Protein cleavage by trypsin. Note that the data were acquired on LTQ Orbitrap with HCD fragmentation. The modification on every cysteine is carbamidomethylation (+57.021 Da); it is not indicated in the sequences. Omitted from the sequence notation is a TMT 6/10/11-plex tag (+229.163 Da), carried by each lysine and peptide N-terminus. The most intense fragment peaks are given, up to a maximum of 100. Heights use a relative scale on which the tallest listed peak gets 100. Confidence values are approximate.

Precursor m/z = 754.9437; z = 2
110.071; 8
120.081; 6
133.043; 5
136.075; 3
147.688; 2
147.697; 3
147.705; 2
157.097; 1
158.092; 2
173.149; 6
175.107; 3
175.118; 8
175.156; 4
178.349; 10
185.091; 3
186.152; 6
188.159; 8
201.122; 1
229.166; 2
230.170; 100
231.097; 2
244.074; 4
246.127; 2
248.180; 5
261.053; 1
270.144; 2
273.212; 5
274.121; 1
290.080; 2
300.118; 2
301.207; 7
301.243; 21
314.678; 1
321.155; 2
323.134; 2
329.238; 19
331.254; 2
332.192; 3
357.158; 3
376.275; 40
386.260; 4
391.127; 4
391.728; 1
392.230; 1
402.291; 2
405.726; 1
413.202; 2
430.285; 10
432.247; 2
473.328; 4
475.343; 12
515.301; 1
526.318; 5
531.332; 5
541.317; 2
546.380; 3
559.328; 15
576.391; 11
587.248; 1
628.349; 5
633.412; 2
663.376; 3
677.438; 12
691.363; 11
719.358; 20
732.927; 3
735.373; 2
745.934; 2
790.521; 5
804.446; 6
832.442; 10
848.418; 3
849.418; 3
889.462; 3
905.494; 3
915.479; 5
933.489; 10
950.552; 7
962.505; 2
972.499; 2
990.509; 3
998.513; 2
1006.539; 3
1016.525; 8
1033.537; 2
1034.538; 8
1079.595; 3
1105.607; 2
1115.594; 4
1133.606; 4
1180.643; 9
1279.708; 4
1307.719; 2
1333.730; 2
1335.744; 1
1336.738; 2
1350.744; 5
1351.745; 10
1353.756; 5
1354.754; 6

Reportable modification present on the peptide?
No, none.

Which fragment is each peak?
mz,ion
133.04,Imm-C(cam)
201.12,internal-TV
230.17,intact tag
231.10,internal-TE
246.13,internal-CL-28
274.12,internal-CL
290.08,internal-EC
301.24,a1
329.24,b1
376.28,y1
391.13,internal-TEC
402.29,a2
430.29,b2
475.34,y2
531.33,a3
541.32,b3-18
559.33,b3
576.39,y3
677.44,y4
691.36,a4
719.36,b4
745.93,parent-18^2
790.52,y5
804.45,a5
832.44,b5
905.49,a6
915.48,b6-18
933.49,b6
950.55,y6
1006.54,a7
1016.53,b7-18
1034.54,b7
1079.60,y7
1105.61,a8
1115.59,b8-18
1133.61,b8
1180.64,y8

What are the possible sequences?
VTECLTTVK
Estimated confidence: 0.99
Alternative assignments: none